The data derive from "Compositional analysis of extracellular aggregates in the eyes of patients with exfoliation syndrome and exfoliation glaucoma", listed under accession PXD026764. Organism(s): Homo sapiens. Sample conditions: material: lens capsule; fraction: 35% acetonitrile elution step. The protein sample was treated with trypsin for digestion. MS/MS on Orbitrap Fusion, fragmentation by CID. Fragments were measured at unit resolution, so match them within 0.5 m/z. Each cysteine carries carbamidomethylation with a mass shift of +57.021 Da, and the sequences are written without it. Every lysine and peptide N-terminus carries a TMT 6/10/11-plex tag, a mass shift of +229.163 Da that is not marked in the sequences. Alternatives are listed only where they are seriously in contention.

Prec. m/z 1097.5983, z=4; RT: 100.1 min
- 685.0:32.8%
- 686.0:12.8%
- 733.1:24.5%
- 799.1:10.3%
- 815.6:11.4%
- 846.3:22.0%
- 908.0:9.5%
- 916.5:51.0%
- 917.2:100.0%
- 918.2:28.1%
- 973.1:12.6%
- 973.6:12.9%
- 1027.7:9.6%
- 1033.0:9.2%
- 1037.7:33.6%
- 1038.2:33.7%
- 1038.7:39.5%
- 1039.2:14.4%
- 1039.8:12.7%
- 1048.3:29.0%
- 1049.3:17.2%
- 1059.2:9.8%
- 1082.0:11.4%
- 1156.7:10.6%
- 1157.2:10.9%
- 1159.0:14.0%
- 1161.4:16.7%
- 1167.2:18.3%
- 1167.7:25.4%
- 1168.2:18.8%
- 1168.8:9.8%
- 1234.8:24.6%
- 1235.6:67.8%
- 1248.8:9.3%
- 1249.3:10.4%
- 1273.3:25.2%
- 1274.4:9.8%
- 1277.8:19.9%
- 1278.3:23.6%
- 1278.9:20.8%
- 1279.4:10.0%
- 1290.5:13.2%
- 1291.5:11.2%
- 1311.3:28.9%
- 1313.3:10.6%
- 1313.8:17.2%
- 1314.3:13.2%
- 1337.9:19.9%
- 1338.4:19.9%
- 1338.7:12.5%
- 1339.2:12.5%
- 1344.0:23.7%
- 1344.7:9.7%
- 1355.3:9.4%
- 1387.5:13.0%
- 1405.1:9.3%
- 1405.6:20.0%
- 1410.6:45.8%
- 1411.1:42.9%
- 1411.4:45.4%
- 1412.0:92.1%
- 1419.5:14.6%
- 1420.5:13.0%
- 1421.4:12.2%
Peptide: QVLDNLTMEKSDLEMQYETLQEELMALKK - secure
Mods: only the fixed ones; Elemental formula: C181[13C]16H328N40[15N]4O60S3; Calculated monoisotopic mass: 4386.3548 Da; Precursor mass error: +2.1 ppm; Bonds covered: 15 of 28; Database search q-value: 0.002
Fragment annotation:
| m/z | ion |
|---|---|
| 917.2 | y4 |
| 916.5 | b12 2+ |
| 1038.7 | y20 3+ |
| 1038.2 | b14 2+ |
| 685.0 | b4 |
| 1048.3 | y5 |
| 918.2 | y4 M+1 |
| 1273.3 | b9 |
| 733.1 | y2 |
| 846.3 | y3 |
| 1277.8 | y17 2+ |
| 1167.2 | b16 2+ |
| 1049.3 | y5 M+1 |
| 1161.4 | y6 |
| 1419.5 | y8 |
| 1290.5 | y7 |
| 686.0 | b4 M+1 |
| 1291.5 | y7 M+1 |
| 1313.3 | b18 2+ |
| 1156.7 | y15 2+ |
| 799.1 | b5 |
| 1274.4 | b9 M+1 |
| 1248.8 | b17 2+ |